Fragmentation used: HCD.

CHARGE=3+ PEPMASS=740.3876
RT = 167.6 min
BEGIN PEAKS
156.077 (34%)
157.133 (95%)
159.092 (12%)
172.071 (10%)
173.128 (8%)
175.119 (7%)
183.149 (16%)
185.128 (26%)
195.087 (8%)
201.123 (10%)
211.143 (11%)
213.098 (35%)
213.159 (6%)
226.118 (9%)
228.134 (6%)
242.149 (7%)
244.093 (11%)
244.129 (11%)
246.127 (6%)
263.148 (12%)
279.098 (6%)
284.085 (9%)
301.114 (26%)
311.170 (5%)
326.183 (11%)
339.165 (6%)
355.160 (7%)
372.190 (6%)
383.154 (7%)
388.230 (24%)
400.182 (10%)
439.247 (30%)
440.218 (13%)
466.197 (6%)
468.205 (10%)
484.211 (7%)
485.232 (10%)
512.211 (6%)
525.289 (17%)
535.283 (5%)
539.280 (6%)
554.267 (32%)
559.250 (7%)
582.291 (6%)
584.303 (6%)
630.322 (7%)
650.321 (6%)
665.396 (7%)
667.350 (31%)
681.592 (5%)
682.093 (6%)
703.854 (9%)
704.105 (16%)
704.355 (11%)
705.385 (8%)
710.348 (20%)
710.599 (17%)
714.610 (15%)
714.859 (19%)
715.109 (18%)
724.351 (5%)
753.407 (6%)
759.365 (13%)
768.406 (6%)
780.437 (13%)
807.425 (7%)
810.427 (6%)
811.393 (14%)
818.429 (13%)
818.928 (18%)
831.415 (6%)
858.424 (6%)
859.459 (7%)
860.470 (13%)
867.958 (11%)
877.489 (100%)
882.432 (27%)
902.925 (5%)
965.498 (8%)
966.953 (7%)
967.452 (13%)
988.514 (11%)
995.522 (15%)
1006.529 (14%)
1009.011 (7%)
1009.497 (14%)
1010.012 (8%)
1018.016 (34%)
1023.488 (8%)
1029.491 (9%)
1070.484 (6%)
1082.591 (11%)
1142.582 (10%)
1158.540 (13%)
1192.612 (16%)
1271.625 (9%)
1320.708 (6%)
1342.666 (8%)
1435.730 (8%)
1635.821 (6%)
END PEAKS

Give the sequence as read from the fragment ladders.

Precursor record: m/z 740.3876 | charge 3+ | neutral mass 2218.141 Da.

y series read C-terminus first; origin at water plus a proton (19.018):
y1 156.077: +137.059 = H
y2 213.098: +57.021 = G
y3 326.183: +113.085 = L/I
y5 554.267: +228.084 = perhaps M + P, or N + N (order unknown)
y6 667.350: +113.083 = L/I
y7 780.437: +113.087 = L/I
y8 877.489: +97.052 = P
y9 1006.529: +129.040 = E
y10 1192.612: +186.083 = W
y11 1320.708: +128.096 = K
y12 1435.730: +115.022 = D
The gap from the last y ion to the whole peptide (MH+) is 783.42, which corresponds to residues not identified by this step

b ladder, read from the N-terminal end, beginning with a proton (1.007):
b2 185.128: +184.121 = perhaps A + L/I (order unknown)
b3 242.149: +57.021 = G
b5 485.232: +243.083 = perhaps D + Q, or E + N, or G + W (order unknown)
b6 584.303: +99.071 = V
b ion 1342.666: +758.363 = residues not identified by this step

Given the precursor mass, the b ion at 584.303 and the y ion at 1435.730 break bonds that are 200.12 apart: perhaps L/I + S, or T + V (order unknown)

Putting the steps together: [184.121]G[243.083]V[200.12]DKWEPLL[228.084]LGH. This is not a full sequence. L stands for leucine or isoleucine, which have the same mass.

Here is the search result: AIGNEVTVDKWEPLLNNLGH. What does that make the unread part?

184.121 Da is AI, whose residues add up to 184.121.
243.083 Da is NE, whose residues add up to 243.086.
200.12 Da is TV, whose residues add up to 200.116.
228.084 Da is NN, whose residues add up to 228.086.
Its calculated mass is 2218.138 Da, and the precursor gives 2218.141.

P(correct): 99%
Interpreted peaks: {"156.08": "y1", "157.13": "a2", "159.09": "imm. W", "172.07": "int GN", "173.13": "int VT-CO", "183.15": "int PL-CO", "185.13": "b2", "195.09": "y2-H2O", "201.12": "int VT", "211.14": "int PL", "213.10": "y2", "228.13": "int LN", "242.15": "b3", "244.09": "int NE", "244.13": "int DK", "301.11": "int GNE", "326.18": "y3", "339.17": "b4-NH3", "400.18": "int GNEV", "439.25": "y8++", "468.21": "b5-NH3", "485.23": "b5", "554.27": "y5", "559.25": "int DKWE", "584.30": "b6", "650.32": "y6-NH3", "665.40": "int PLLNNL", "667.35": "y6", "780.44": "y7", "818.43": "y14++", "818.93": "y14++ M+1", "860.47": "y8-NH3", "867.96": "y15++", "877.49": "y8", "988.51": "y9-H2O", "995.52": "b18-NH3++", "1006.53": "y9", "1009.01": "y18-H2O++", "1009.50": "y18-NH3++", "1018.02": "y18++", "1192.61": "y10", "1320.71": "y11", "1342.67": "b12", "1435.73": "y12"}